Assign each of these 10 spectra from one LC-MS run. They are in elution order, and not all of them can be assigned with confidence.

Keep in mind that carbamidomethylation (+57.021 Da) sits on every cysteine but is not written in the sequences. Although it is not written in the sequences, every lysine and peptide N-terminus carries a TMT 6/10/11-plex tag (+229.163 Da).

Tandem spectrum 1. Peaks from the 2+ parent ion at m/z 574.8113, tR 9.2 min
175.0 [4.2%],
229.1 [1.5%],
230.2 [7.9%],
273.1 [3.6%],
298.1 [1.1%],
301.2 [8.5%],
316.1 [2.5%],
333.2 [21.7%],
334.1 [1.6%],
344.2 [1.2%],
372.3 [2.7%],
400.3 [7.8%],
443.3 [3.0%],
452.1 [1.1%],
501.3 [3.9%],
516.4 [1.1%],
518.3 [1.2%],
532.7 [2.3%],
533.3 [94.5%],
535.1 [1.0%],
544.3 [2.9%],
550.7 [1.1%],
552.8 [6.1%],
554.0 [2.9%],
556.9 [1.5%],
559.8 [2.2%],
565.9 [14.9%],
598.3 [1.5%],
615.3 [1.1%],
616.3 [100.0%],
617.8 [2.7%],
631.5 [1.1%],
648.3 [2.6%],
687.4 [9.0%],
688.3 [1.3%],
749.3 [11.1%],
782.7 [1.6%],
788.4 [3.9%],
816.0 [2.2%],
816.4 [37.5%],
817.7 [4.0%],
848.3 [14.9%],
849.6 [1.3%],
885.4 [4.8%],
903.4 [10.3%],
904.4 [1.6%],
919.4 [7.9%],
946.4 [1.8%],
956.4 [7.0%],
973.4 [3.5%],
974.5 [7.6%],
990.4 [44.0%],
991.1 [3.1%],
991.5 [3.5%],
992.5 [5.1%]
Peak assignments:
- y1 +R, 175.0
- y3 +SA, 333.2
- y5 +AE, 533.3
- y6 +D, 648.3
- y7 +T, 749.3
- y8 +V, 848.3
- b1 +A, 301.2
- b2 +V, 400.3
- b3 +T, 501.3
- b4 +D, 616.3
- b5 +A, 687.4
- b6 +E, 816.4
- b7 +S, 903.4
- b8 +A, 974.5
- b7-H2O, 885.4
- b8-H2O, 956.4
- a1, 273.1
- a2, 372.3
- a6, 788.4
- p-H2O++, 565.9
- b5 isotope, 688.3
- b7 isotope, 904.4
Rank 1: AVTDAESAR
Certainty: 99%
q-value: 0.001 | Protein match: Anaerobic glycerol-3-phosphate dehydrogenase subunit A (glpA, P0A9C1)

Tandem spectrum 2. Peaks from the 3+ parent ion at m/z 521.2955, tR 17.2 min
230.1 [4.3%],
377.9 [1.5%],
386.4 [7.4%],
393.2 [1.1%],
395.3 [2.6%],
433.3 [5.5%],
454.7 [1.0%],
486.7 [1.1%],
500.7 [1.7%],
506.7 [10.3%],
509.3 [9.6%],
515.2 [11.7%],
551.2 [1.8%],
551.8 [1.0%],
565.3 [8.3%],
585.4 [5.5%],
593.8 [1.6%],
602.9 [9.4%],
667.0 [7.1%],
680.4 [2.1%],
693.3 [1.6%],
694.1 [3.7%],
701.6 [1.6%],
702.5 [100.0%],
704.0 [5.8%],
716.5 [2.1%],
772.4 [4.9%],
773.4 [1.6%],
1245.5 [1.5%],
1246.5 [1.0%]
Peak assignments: none
Rank 1: unidentified

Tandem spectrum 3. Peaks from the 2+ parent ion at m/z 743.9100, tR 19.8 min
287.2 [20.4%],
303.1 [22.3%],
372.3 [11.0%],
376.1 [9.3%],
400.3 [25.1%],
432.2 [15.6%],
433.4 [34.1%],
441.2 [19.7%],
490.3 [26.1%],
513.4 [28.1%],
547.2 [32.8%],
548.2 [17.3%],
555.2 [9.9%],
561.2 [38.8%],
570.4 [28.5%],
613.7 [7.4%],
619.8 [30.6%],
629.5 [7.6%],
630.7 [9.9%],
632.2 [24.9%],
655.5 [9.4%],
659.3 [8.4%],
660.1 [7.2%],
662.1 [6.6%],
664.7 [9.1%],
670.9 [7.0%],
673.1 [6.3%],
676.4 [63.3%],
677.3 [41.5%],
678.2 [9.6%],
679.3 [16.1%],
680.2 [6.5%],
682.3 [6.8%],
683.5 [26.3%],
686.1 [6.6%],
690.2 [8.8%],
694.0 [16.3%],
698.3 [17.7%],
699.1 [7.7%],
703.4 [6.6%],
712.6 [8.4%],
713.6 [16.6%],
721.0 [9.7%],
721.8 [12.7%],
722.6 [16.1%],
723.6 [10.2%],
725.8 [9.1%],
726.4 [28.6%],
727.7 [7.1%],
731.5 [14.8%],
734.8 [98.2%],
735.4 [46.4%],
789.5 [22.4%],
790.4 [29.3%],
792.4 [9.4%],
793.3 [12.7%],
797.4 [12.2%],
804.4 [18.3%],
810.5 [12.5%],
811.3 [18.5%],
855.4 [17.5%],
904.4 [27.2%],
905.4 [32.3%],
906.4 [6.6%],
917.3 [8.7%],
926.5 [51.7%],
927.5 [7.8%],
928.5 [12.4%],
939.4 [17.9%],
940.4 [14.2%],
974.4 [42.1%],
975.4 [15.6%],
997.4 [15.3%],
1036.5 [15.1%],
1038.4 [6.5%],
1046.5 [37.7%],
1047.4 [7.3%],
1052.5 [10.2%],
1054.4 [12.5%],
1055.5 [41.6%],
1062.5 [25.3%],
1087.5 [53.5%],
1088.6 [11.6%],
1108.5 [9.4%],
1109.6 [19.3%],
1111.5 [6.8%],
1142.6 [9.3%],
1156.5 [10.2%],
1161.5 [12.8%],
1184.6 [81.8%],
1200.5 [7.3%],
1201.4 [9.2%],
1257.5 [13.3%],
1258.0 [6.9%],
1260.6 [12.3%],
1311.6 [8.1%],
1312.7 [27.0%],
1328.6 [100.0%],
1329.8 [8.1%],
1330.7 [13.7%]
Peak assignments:
- y2 +QR, 303.1
- y3 +E, 432.2
- y4 +E, 561.2
- y5 +E, 690.2
- y6 +N, 804.4
- y7 +I, 917.3
- y8 +G, 974.4
- y9 +L, 1087.5
- y10 +I, 1200.5
- b1 +G, 287.2
- b2 +I, 400.3
- b3 +L, 513.4
- b4 +G, 570.4
- b5 +I, 683.5
- b6 +N, 797.4
- b7 +E, 926.5
- b8 +E, 1055.5
- b9 +E, 1184.6
- b10 +Q, 1312.7
- a2, 372.3
- p-H2O++, 734.8
- b7 isotope, 927.5
- y8 isotope, 975.4
- y9 isotope, 1088.6
Rank 1: GILGINEEEQR
Certainty: 99%
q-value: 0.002 | Protein match: Aspartate--tRNA ligase (aspS, Q8XCI7)

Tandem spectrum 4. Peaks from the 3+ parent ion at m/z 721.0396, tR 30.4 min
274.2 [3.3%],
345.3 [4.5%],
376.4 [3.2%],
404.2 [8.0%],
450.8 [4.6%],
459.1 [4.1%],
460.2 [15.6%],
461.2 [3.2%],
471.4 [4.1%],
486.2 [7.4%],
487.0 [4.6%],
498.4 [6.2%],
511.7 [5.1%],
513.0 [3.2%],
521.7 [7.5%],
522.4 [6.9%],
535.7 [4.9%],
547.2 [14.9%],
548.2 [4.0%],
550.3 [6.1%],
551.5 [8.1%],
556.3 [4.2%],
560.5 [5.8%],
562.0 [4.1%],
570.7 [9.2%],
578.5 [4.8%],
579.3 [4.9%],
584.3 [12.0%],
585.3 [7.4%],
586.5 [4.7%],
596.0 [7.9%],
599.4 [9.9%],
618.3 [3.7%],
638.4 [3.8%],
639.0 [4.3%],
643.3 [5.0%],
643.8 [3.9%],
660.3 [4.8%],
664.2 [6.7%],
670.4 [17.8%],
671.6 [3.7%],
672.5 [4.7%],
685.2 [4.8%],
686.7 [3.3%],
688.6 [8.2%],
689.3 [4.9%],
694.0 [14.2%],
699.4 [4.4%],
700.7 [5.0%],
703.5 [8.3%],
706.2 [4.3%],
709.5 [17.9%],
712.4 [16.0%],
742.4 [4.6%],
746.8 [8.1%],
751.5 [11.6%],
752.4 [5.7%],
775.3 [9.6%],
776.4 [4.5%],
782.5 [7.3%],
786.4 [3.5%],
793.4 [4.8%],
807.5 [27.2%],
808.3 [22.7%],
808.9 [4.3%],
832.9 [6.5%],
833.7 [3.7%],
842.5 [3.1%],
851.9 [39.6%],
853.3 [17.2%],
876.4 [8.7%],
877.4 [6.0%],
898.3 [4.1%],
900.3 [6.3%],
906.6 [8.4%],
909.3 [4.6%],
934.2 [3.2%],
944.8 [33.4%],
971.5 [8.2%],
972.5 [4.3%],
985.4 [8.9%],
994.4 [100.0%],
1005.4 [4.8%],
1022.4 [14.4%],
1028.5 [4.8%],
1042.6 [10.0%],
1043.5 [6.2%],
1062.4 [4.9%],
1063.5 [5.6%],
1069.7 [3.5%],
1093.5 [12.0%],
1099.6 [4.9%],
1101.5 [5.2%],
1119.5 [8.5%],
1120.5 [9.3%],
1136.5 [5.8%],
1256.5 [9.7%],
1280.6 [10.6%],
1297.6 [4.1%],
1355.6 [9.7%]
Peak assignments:
- y2 +VR, 274.2
- y3 +A, 345.3
- y4 +D, 460.2
- y5 +S, 547.2
- y6 +L, 660.3
- y7 +D, 775.3
- y8 +T, 876.4
- y9 +E, 1005.4
- y10 +G, 1062.4
- y11 +G, 1119.5
- y15++, 688.6
- b3 +AGL, 471.4
- b4 +I, 584.3
- b5 +N(deam), 699.4
- b6 +S, 786.4
- b9 +GGA, 971.5
- b10 +A, 1042.6
- b10++, 521.7
- b11 +G, 1099.6
- b14++ +GET, 694.0
- b15++ +D, 751.5
- b17++ +LS, 851.9
- b19++ +DA, 944.8
- b20++ +V, 994.4
- y11-H2O, 1101.5
- y11-H2O++, 551.5
- y4 isotope, 461.2
- y5 isotope, 548.2
- y7 isotope, 776.4
- y8 isotope, 877.4
- b9 isotope, 972.5
- b10 isotope, 1043.5
Rank 1: AGLIN(deam)SGGAAGGETDLSDAVR
Certainty: 95%
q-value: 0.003 | Protein match: Fructose-bisphosphate aldolase class 1 (fbaB, P0A991)

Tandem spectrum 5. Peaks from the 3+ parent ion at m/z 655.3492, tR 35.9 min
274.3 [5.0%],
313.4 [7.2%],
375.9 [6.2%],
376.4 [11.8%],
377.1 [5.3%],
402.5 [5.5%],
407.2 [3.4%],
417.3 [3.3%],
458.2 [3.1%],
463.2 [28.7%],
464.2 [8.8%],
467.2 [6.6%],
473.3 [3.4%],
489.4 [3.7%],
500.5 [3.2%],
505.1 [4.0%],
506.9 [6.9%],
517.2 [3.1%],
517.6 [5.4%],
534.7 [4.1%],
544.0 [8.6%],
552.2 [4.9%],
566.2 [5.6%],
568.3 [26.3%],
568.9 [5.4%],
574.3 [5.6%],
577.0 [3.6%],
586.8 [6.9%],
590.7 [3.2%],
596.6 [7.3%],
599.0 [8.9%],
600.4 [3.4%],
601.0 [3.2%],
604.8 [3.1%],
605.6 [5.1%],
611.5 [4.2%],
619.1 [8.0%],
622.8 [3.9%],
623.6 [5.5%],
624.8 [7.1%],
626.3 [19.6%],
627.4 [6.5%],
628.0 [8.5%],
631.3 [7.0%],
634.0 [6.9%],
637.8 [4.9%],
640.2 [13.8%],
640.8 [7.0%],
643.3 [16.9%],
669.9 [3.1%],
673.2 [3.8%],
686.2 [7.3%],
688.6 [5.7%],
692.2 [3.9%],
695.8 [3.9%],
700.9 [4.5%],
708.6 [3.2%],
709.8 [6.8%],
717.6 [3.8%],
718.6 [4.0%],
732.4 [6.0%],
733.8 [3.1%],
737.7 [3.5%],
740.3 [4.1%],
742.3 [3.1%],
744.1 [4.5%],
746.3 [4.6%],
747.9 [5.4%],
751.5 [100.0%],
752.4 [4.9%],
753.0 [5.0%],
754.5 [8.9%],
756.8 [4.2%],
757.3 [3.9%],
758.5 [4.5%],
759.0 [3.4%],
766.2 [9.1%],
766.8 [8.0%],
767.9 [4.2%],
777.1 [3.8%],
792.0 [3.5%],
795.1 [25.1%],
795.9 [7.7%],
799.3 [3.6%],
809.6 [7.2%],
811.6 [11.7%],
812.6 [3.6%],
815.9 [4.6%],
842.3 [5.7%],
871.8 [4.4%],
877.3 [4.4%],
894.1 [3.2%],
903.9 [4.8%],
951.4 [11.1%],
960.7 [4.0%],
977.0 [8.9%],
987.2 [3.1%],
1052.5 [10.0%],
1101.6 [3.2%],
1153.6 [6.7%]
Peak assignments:
- y1 +K, 376.4
- y2 +S, 463.2
- y3 +Y, 626.3
- y4 +Q, 754.5
- b2 +ID, 458.2
- b6, 951.4
- b7 +T, 1052.5
- b8 +T, 1153.6
- b11++ +GQY, 751.5
- b12++ +S, 795.1
- b8-H2O++, 568.3
- y12++ or y5, 811.6
- y2 isotope, 464.2
- y3 isotope, 627.4
Rank 1: IDCVSFTTGQYSK
Certainty: 90%
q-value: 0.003 | Protein match: 6-phospho-beta-glucosidase BglA (bglA, Q46829)

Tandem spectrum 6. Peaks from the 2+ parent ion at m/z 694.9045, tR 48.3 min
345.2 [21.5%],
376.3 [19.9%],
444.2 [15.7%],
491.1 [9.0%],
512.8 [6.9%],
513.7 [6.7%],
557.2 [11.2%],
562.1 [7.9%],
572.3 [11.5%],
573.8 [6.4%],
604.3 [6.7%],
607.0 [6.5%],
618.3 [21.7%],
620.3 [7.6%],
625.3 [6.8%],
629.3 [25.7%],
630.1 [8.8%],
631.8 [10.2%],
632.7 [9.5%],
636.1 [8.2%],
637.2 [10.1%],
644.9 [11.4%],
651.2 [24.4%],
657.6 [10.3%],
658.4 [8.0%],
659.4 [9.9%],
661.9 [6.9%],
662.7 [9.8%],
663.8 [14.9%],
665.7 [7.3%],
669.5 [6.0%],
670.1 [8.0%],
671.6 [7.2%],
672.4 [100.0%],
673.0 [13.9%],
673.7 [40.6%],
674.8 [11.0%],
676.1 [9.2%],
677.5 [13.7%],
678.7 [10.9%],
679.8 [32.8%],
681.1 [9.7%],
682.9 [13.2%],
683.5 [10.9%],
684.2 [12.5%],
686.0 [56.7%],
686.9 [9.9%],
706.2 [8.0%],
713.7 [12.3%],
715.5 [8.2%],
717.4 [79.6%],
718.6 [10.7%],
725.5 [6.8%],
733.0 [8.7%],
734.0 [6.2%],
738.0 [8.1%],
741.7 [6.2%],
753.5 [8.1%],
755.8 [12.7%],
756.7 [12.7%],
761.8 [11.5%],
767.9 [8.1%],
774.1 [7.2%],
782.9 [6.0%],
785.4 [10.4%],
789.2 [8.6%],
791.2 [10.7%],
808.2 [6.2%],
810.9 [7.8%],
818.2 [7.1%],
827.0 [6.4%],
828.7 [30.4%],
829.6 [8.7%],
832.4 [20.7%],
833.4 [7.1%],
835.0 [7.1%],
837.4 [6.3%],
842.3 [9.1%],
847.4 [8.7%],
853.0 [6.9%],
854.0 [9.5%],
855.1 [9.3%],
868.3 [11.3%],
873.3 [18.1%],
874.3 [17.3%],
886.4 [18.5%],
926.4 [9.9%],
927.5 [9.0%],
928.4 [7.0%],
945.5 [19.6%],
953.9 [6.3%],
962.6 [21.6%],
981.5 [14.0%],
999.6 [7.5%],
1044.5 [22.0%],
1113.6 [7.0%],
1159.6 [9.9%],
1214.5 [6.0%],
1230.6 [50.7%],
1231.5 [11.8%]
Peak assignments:
- y5, 604.3
- y6 +L, 717.4
- y7 +D, 832.4
- y8 +L, 945.5
- y9 +V, 1044.5
- b1 +D, 345.2
- b2 +V, 444.2
- b3 +L, 557.2
- b4 +D, 672.4
- b5 +L, 785.4
- b6 +T, 886.4
- b7 +I, 999.6
- b8 +N, 1113.6
- b9 +T, 1214.5
- b7-H2O, 981.5
- p-H2O++, 686.0
- y6 isotope, 718.6
- y7 isotope, 833.4
Rank 1: DVLDLTINTR
Certainty: 99%
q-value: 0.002 | Protein match: Membrane protein insertase YidC (yidC, P65625)

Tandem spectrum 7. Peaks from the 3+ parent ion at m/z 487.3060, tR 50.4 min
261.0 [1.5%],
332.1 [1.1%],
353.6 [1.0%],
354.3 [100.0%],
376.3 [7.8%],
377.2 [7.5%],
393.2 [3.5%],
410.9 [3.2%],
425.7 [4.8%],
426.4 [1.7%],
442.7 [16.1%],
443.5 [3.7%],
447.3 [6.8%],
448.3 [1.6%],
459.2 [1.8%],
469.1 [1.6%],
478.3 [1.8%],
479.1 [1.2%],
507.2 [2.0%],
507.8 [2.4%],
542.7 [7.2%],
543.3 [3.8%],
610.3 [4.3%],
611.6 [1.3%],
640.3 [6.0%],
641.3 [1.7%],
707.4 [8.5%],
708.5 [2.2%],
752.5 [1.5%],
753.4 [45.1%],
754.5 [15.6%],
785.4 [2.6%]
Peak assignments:
- y1 +K, 376.3
- y2 +A, 447.3
- y3 +Y, 610.3
- y4 +P, 707.4
- y4++, 354.3
- y5++ +L, 410.9
- b4, 640.3
- b5 +L, 753.4
- b6++ +P, 425.7
- y2 isotope, 448.3
- b4 isotope, 641.3
- y4 isotope, 708.5
- b5 isotope, 754.5
Rank 1: ELPALPYAK
Certainty: 99%
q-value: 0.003 | Protein match: Superoxide dismutase [Fe] (sodB, P0AGD5)

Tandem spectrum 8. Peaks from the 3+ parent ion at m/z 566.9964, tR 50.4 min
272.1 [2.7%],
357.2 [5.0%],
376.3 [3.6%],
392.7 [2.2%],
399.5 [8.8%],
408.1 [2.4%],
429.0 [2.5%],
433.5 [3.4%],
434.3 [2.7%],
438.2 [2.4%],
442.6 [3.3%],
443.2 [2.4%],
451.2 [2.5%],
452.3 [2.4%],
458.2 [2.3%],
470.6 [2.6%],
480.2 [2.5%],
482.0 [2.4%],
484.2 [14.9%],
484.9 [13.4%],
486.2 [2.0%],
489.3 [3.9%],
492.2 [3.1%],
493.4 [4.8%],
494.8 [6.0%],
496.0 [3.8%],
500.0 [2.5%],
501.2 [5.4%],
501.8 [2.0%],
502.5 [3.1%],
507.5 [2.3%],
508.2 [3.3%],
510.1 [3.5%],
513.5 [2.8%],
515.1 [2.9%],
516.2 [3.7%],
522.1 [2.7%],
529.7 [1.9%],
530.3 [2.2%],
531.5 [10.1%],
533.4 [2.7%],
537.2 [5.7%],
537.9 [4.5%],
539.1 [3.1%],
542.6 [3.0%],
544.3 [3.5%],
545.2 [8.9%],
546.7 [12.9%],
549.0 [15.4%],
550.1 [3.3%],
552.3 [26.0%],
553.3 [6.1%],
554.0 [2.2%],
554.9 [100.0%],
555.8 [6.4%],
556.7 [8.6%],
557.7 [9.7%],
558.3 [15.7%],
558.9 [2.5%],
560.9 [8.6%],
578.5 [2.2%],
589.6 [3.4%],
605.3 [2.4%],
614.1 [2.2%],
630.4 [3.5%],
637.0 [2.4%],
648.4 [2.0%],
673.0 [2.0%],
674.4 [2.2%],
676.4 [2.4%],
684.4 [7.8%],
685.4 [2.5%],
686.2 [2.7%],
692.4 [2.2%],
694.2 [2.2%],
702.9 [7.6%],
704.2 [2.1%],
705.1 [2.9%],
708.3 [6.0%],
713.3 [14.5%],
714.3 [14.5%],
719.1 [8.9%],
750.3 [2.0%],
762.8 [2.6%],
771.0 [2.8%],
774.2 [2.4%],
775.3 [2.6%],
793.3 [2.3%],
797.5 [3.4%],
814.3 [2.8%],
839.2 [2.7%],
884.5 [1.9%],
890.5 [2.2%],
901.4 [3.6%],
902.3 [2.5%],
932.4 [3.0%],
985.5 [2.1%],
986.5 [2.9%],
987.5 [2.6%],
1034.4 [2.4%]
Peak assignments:
- y2 +PR, 272.1
- y6, 713.3
- y7 +T, 814.3
- y8 +S, 901.4
- b4, 684.4
- b6 +IS, 884.5
- b7 +T, 985.5
- b11++, 714.3
- b7-H2O++, 484.2
- b5++ or y7-NH3++, 399.5
- p-H2O+++, 560.9
- b4 isotope, 685.4
- y8 isotope, 902.3
Rank 1: DILIISTPQDTPR picked at isotope +1
Certainty: 95%
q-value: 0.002 | Protein match: Glucose-1-phosphate thymidylyltransferase 1 (rfbA, P37744)

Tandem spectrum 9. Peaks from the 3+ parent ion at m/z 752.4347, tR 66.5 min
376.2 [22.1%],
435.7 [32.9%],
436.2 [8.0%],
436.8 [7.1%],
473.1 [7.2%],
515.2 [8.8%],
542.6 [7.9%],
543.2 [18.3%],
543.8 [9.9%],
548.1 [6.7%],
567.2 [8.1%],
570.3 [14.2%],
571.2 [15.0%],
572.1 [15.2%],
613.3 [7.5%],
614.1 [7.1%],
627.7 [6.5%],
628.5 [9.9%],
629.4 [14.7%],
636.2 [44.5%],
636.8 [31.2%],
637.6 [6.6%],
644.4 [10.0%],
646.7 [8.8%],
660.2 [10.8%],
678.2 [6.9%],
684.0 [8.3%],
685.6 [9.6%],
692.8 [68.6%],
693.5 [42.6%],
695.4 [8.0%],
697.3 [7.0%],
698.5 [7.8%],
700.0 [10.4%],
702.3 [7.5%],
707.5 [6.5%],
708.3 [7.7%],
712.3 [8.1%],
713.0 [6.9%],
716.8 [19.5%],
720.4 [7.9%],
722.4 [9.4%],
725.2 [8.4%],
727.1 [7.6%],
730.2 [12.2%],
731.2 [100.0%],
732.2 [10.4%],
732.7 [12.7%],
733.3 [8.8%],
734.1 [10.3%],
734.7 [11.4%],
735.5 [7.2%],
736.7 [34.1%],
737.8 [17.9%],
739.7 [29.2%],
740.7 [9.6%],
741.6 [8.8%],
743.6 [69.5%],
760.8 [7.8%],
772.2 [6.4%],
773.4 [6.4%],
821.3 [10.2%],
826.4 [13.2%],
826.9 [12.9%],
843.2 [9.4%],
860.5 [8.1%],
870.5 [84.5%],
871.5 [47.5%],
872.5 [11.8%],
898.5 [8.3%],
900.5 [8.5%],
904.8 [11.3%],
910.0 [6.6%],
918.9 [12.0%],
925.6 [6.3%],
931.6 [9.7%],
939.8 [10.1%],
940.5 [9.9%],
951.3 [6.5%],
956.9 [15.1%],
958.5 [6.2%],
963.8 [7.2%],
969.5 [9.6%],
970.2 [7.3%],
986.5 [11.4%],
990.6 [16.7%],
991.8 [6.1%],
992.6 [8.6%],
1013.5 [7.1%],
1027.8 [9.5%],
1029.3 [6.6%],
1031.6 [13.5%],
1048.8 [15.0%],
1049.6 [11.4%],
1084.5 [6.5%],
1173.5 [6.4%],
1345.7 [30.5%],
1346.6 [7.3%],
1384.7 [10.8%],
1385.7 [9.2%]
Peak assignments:
- y1 +K, 376.2
- y6, 870.5
- y6++, 435.7
- y15++, 898.5
- b7, 986.5
- b8++ +V, 543.2
- b9++ +G, 572.1
- b10++ +E, 636.2
- b11 +L, 1384.7
- b11++, 692.8
- b15++, 904.8
- b16++ +A, 940.5
- b7-NH3, 969.5
- b11-H2O++, 684.0
- y6 isotope, 871.5
- b11 isotope, 1385.7
Rank 1: DNAEITIVGELPPQTAK picked at isotope +1
Certainty: 70%
Next best: something unlisted (30%)

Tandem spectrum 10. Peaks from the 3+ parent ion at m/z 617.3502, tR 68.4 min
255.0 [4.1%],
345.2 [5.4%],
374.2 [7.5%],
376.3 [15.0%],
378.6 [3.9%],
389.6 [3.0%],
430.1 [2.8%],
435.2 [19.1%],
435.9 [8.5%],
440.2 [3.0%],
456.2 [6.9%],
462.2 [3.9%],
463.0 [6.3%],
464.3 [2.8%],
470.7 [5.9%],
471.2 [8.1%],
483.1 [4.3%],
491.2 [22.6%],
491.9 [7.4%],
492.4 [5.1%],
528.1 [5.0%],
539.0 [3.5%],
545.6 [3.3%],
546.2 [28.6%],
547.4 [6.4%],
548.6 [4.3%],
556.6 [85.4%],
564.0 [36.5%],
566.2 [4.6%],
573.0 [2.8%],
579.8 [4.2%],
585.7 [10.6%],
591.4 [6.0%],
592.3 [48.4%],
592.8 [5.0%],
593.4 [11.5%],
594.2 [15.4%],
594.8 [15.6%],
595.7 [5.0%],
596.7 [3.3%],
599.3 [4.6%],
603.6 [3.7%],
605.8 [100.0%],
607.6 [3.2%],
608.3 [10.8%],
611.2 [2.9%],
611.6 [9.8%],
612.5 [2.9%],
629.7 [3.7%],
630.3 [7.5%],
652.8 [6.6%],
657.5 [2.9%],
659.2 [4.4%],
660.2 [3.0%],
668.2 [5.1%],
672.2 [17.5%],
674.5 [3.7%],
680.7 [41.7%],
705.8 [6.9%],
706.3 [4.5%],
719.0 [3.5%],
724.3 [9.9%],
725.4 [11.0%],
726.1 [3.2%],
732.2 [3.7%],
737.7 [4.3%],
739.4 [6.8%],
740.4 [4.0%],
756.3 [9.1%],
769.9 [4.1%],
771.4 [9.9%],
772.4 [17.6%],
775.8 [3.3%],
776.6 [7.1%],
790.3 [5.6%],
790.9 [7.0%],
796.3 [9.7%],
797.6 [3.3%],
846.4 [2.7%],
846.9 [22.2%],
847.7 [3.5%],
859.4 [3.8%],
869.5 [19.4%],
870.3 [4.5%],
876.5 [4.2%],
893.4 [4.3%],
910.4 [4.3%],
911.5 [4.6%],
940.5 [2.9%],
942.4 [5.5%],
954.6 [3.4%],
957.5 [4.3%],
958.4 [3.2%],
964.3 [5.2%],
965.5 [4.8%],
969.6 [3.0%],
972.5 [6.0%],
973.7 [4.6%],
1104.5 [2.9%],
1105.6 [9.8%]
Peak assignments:
- y1 +K, 376.3
- y2 +D, 491.2
- y3 +T, 592.3
- y4 +F, 739.4
- y5 +G, 796.3
- y6 +N, 910.4
- y10++, 652.8
- b3 +CGV, 546.2
- b5 +PL, 756.3
- b6 +I, 869.5
- b6++, 435.2
- b7 +A, 940.5
- b7++, 471.2
- b9++ +NG, 556.6
- b11++ +FT, 680.7
- p-H2O+++, 611.6
- b3 isotope, 547.4
- y4 isotope, 740.4
- b6 isotope, 870.3
Rank 1: CGVPLIANGFTDK
Certainty: 99%
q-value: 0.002 | Protein match: Anaerobic glycerol-3-phosphate dehydrogenase subunit C (glpC, P0A997)

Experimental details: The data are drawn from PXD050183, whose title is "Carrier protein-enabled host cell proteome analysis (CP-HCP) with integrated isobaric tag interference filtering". Source organism: Escherichia coli. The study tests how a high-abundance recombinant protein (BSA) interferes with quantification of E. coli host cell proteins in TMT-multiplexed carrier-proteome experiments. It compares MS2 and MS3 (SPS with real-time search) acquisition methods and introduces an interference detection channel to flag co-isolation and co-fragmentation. Experimental condition: strain: DH5-alpha; material: cell lysate digest; medium: LB broth. Protein digestion was performed with trypsin. Peptides were fragmented with CID and the spectra were recorded on Orbitrap Fusion. Expect fragment mass errors of up to 0.5 m/z.